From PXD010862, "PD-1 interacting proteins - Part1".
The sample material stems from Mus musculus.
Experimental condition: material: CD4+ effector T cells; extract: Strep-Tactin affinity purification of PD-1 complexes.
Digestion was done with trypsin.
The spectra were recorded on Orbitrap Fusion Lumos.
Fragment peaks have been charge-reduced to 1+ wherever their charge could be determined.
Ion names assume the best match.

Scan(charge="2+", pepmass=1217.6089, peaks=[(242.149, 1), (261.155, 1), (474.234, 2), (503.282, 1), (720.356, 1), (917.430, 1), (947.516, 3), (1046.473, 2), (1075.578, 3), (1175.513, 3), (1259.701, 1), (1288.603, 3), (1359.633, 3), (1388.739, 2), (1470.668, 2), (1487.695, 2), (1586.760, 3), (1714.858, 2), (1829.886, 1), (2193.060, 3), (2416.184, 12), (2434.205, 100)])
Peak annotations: 261.155 (y2 +NK) | 503.282 (y4 +LE) | 917.430 (y8) | 1046.473 (y9 +E) | 1175.513 (y10 +E) | 1288.603 (y11 +L) | 1359.633 (y12 +A) | 1487.695 (y13 +Q) | 1586.760 (y14 +V) | 1714.858 (y15 +K) | 1829.886 (y16 +D) | 2193.060 (y19 +SYL) | 242.149 (b2 +[Carbamidomethyl]-LA) | 720.356 (b6) | 947.516 (b8 +KV) | 1075.578 (b9 +Q) | 1259.701 (b11 +AL) | 1388.739 (b12 +E) | 1470.668 (y13-NH3) | 474.234 (b4-H2O) | 2434.205 (p)
Proposed peptides:
1. [Carbamidomethyl]-LASYLDKVQALEEANNDLENK, moderate